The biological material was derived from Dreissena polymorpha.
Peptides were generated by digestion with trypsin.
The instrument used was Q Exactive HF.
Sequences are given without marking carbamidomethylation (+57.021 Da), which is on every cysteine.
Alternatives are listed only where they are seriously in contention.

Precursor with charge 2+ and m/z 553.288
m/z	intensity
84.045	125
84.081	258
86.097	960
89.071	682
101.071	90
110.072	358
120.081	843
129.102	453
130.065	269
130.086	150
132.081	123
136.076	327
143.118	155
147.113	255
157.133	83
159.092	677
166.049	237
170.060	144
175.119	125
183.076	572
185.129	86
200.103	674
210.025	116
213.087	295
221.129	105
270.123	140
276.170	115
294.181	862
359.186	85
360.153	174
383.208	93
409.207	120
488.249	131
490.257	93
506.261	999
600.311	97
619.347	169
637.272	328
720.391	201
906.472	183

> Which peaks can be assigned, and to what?
147.113: y1, 294.181: y2, 409.207: y3, 506.261: y4, 619.347: y5, 720.391: y6, 906.472: y7, 200.103: b2, 600.311: b5, 129.102: y1-H2O, 130.086: y1-NH3, 276.170: y2-H2O, 488.249: y4-H2O, 183.076: b2-NH3, 213.087: internal-PD, 360.153: internal-PDF, 84.045: Imm-Q-NH3, 84.081: Imm-K-NH3, 86.097: Imm-L/I, 101.071: Imm-Q, 120.081: Imm-F, 159.092: Imm-W

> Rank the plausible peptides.
AQWTLPDFK
Est. probability: 0.99